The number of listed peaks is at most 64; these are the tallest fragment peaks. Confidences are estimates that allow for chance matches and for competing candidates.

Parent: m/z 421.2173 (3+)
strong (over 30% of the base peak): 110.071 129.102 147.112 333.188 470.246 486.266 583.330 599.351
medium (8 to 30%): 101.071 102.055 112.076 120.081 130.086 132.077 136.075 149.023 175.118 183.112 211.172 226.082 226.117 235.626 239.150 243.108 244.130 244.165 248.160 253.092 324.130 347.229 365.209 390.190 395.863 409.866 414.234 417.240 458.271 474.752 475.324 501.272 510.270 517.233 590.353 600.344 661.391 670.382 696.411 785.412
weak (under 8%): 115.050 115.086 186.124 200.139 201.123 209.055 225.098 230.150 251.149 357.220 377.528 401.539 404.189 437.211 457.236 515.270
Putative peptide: NQADHLIHGTR
Chance of being right: 99%
Next best: nothing close
Cleavages seen: 8 of 10
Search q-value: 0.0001
Observed mass: 1260.630 Da
Peak annotations: immonium H 110.071, y4 470.246, y5 583.330, y3 333.188, y4^2+ 235.626, y1 175.118, y6 696.411, y7^2+ 417.240, y8^2+ 474.752, int. ADH 324.130, b2-17 226.082, y9^2+ 510.270, immonium Q 101.071, b2 243.108, int. ADHL 437.211, b2-18 225.098

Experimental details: For digestion, trypsin was used. The instrument was Q Exactive HF.